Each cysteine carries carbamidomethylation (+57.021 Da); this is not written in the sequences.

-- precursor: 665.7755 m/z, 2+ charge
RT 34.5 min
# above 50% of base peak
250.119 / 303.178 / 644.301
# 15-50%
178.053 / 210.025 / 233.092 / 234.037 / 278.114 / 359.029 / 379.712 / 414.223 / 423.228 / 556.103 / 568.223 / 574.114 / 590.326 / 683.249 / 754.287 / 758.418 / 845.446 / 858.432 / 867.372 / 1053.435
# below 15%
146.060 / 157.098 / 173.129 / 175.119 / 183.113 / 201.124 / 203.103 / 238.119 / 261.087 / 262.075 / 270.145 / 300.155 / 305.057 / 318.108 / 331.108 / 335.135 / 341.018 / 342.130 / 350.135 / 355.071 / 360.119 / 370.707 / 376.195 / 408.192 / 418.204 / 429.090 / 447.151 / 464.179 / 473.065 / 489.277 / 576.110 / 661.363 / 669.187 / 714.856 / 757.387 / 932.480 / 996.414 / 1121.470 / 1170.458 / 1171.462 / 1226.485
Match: NYGELADCCTK [99%]
Elemental formula: C53H83N15O21S2
Error: +2.6 ppm
Share of listed intensity explained: 31%
Bond coverage: 7 of 10
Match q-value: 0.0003
Specificity: one end was not made by the enzyme
Stretches of unproven order: N1-Y2, C9-K11
Peak assignments:
408.192 y3 +CTK
568.223 y4 +C
683.249 y5 +D
342.130 y5²⁺
754.287 y6 +A
867.372 y7 +L
996.414 y8 +E
1053.435 y9 +G
278.114 b2 +NY
335.135 b3 +G
464.179 b4 +E
261.087 b2-NH3
318.108 b3-NH3
447.151 b4-NH3
250.119 a2
300.155 int(GEL)
350.135 int(YGE)

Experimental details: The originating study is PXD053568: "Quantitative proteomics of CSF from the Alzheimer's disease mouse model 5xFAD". The sample was taken from Mus musculus. Sample conditions: material: cerebrospinal fluid. Protease used: trypsin. Recorded with HCD fragmentation (instrument: Q Exactive HF).